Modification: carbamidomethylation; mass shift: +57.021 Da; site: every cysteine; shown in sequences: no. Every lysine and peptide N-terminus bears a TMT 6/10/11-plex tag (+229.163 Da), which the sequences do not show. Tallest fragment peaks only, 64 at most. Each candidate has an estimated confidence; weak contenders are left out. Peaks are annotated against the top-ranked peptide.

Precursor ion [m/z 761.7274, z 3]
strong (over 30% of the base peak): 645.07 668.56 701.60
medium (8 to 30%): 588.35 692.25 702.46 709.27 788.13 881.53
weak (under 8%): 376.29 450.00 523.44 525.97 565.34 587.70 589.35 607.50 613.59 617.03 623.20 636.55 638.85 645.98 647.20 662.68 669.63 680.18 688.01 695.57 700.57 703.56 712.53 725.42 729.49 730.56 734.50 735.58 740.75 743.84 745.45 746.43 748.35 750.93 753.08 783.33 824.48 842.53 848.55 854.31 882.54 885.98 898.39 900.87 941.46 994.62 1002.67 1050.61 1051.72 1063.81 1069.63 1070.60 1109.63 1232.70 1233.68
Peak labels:
645.07: b13 3+ or b9 2+
668.56: b14 3+
701.60: b15 3+ or b10 2+
709.27: y4
730.56: b11 2+
750.93: y11 2+
788.13: b12 2+
881.53: y6
882.54: y6 isotope
898.39: b6
994.62: y7
1051.72: b15 2+
1109.63: y8
Assignment: VVHAFDM(+15.99)EDLGDKAVY
Estimated confidence: firm, 99%
Modifications: oxidation on M7
Monoisotopic mass: 2282.1659 Da
Error: -2.4 ppm
Protein match: CDGSH iron-sulfur domain-containing protein 1 (Cisd1, B0K020)
Location: 56-71
Protein's organism: Rattus norvegicus
Observed mass: 2282.160 Da
Termini: one end was not made by the enzyme
Order not fixed by the main ion series: V1-F5, M7-E8, K13-A14

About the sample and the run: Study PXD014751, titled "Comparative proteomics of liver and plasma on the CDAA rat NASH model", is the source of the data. organism=Rattus norvegicus. Recorded for this sample: strain: Han Wistar (RjHan:WI); time: 12 weeks on diet; diet: CDAA and CSAA animals mixed in one TMT plex. Proteins were proteolysed with trypsin. Instrument: Orbitrap Fusion Lumos (fragmentation by CID). Fragments were measured at unit resolution, so match them within 0.5 m/z.